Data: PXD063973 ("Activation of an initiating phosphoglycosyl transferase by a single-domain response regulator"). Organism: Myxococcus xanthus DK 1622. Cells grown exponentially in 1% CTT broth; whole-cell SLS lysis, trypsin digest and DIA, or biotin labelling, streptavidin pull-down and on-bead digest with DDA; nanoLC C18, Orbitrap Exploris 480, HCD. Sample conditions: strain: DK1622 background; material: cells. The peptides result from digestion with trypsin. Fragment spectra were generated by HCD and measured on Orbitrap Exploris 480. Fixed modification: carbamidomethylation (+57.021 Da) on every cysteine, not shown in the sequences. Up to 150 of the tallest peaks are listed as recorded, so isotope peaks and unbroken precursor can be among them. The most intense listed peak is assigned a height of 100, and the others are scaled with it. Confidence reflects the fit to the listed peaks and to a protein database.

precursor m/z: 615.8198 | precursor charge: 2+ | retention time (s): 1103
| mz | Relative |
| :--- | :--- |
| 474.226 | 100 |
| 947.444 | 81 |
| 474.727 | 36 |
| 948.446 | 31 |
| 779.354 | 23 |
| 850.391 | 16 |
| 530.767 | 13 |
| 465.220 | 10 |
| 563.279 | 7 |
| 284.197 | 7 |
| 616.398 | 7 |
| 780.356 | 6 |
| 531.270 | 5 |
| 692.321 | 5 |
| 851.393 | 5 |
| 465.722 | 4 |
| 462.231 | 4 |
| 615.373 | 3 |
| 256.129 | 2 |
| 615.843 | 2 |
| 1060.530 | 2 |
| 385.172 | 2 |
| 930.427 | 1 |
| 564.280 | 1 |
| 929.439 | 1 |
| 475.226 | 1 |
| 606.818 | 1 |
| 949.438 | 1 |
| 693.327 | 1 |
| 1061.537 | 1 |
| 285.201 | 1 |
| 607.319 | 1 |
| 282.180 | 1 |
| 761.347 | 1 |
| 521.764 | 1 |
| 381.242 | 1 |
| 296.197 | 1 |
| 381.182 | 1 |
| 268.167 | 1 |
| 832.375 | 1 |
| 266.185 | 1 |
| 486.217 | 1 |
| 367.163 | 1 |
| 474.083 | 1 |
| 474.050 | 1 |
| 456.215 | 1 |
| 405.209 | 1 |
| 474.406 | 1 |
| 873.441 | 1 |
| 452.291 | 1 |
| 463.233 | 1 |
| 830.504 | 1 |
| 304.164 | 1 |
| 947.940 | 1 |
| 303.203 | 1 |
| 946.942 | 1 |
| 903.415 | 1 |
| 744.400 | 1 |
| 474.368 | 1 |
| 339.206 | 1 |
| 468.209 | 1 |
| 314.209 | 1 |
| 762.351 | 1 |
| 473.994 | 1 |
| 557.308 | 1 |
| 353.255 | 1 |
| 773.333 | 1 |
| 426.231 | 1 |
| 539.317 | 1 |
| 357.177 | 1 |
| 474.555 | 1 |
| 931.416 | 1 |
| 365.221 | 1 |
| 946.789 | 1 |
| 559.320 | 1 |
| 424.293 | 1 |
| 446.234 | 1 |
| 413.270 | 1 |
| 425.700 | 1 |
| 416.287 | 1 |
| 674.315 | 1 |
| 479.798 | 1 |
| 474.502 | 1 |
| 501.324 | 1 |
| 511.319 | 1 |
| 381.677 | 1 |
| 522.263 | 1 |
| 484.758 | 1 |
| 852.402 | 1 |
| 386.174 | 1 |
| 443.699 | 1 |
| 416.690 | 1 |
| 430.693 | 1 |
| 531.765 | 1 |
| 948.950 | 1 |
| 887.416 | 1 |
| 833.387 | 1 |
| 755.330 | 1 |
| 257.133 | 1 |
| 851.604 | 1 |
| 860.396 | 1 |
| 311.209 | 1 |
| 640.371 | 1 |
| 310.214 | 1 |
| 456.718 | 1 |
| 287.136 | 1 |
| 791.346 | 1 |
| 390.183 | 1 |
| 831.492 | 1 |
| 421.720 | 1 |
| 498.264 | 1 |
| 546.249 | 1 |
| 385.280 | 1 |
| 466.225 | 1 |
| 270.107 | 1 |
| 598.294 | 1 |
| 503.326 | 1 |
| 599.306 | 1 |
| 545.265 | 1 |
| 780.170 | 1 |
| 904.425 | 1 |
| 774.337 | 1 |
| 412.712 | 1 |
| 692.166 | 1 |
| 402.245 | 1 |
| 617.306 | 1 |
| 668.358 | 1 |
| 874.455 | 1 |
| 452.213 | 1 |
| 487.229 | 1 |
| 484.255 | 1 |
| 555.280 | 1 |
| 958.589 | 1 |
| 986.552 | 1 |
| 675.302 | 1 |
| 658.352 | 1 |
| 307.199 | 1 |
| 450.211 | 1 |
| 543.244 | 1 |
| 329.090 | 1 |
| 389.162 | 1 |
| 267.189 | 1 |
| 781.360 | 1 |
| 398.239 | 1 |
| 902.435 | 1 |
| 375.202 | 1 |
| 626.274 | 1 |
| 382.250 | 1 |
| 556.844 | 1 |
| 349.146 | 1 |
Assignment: GLLPASETGTER - 0.99
Species: Myxococcus xanthus
Ion assignments: int(PAS) at 256.129 | int(PAS)+i at 257.133 | b3-18 at 266.185 | b3-18+i at 267.189 | int(LPA) at 282.180 | b3 at 284.197 | b3+i at 285.201 | y2-17 at 287.136 | y2 at 304.164 | int(PASE) at 385.172 | int(PASE)+i at 386.174 | y7^2 at 390.183 | y3 at 405.209 | y8-18^2 at 416.690 | a5 at 424.293 | y8^2 at 425.700 | b5 at 452.291 | y4 at 462.231 | y4+i at 463.233 | y9-18^2 at 465.220 | y9-18^2+i at 465.722 | y9-18^2+2i at 466.225 | y9^2 at 474.226 | int(PASET) at 486.217 | y10-18^2 at 521.764 | y10-18^2+i at 522.263 | y10^2 at 530.767 | y10^2+i at 531.270 | b6 at 539.317 | int(PASETG) at 543.244 | y5-18 at 545.265 | y5-17 at 546.249 | y5 at 563.279 | y5+i at 564.280 | p-18^2 at 606.818 | p-18^2+i at 607.319 | a7 at 640.371 | b7 at 668.358 | y6-18 at 674.315 | y6 at 692.321 | y6+i at 693.327 | y7-18 at 761.347 | y7-18+i at 762.351 | y7 at 779.354 | y7+i at 780.356 | y7+2i at 781.360 | y8-18 at 832.375 | y8 at 850.391 | y8+i at 851.393 | y8+2i at 852.402 | y9-18 at 929.439 | y9 at 947.444 | y9+i at 948.446 | y10 at 1060.530 | y10+i at 1061.537
Further peaks fit a co-eluting peptide: KAAASTQTTLEGQLAEAR, charge 3, m/z 616.00; its peaks: y3 at 375.202 | y4 at 446.234 | y5 at 559.320 | b7 at 658.352 | y7 at 744.400 | y8 at 873.441